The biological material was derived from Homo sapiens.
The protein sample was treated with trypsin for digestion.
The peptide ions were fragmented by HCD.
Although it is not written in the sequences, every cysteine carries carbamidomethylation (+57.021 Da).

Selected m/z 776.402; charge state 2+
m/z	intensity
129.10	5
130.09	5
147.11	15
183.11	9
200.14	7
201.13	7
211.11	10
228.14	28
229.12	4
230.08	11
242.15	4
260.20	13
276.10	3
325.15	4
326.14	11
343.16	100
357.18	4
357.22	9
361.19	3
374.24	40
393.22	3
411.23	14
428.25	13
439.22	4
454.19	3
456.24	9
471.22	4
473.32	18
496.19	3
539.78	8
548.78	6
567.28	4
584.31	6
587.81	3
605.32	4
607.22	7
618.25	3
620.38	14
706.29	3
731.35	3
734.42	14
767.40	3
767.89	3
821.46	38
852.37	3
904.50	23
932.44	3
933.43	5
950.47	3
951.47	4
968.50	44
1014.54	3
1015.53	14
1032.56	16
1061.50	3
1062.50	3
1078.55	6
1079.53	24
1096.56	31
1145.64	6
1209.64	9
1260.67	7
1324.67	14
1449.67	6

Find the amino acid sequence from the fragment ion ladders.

The 2+ precursor at m/z 776.402 corresponds to a neutral mass of 1550.789 Da.

y-ion series, C-terminus onward, starting at 19.018 (water plus a proton):
y1 147.11: +128.09 = K
y2 260.20: +113.09 = L/I
y3 374.24: +114.04 = N
y4 473.32: +99.08 = V
y5 620.38: +147.06 = F
y6 734.42: +114.04 = N
y7 821.46: +87.04 = S
y8 968.50: +147.04 = M(+15.99)
y9 1096.56: +128.06 = Q
y10 1209.64: +113.08 = L/I
y11 1324.67: +115.03 = D
Subtract the last y ion from the whole peptide (MH+): 227.13 = perhaps A + R, or L/I + N, or Q + V (order unknown)

b series, read from the N-terminus, beginning at a proton (1.007):
b2 228.14: +227.13 = perhaps A + R, or L/I + N, or Q + V (order unknown)
b3 343.16: +115.02 = D
b4 456.24: +113.08 = L/I
b5 584.31: +128.07 = Q
b6 731.35: +147.04 = M(+15.99)

Together the steps give {227.13}DLQM(ox)SNFVNLK, with each open stretch written as its mass. Leu and Ile weigh the same, so both are written L.

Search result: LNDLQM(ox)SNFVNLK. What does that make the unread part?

Gap 227.13 -> LN (227.127)
Whole peptide: calculated 1550.776 Da, measured 1550.789.

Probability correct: 99%
Identified fragments:
ion	m/z
y1	147.11
y2	260.20
y3	374.24
y4	473.32
y5	620.38
y6	734.42
y7	821.46
y8	968.50
y9	1096.56
y9++	548.78
y10	1209.64
y10++	605.32
y11	1324.67
b2	228.14
b3	343.16
b4	456.24
b5	584.31
b6	731.35
y1-H2O	129.10
y1-NH3	130.09
y3-NH3	357.22
y8-CH4SO	904.50
y8-NH3	951.47
y9-CH4SO	1032.56
y9-H2O	1078.55
y9-NH3	1079.53
y9-H2O++	539.78
y10-CH4SO	1145.64
y11-CH4SO	1260.67
b2-NH3	211.11
b3-H2O	325.15
b3-NH3	326.14
b4-NH3	439.22
b5-NH3	567.28
a2	200.14
a4	428.25
prec-H2O++	767.40
prec-NH3++	767.89
int(DL-CO)	201.13
int(DL)	229.12
int(ND)	230.08
int(LQ)	242.15
int(QM(ox))	276.10
int(DLQ)	357.18
int(NFV)	361.19
int(NDLQ)	471.22
int(M(ox)SNF)	496.19